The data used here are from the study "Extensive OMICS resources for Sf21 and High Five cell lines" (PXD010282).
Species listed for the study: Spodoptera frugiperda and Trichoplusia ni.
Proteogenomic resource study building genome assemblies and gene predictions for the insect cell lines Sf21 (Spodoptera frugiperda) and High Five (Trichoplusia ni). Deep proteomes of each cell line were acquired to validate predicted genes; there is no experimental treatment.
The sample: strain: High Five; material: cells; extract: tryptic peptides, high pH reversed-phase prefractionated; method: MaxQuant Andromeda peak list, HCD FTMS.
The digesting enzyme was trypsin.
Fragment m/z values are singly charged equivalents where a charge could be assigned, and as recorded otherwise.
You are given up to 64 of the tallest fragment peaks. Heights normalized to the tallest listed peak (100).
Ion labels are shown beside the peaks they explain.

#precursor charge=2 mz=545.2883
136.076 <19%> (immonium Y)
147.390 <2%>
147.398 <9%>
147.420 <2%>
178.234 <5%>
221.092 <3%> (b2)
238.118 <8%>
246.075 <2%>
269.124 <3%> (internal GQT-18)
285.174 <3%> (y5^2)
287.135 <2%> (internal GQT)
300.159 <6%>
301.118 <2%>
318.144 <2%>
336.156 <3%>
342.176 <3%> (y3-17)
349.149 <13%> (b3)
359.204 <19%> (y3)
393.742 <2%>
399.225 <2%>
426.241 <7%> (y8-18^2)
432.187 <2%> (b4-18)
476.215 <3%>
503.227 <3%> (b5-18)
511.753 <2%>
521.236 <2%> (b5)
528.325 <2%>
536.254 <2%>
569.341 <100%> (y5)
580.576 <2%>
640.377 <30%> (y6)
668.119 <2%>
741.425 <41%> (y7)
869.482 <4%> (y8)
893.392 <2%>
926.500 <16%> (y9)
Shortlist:
- YGQTAPLPSR (almost certain)
Modified residues: none
Calculated mass: 1088.5615 Da
Error: +0.5 ppm
Matched intensity: 82%
Backbone bonds with an ion: 6 of 9
Source protein: Zinc finger protein 226-like (LOC113492537, A0A7E5VC02)
Position in protein: 500-509
Species: Trichoplusia ni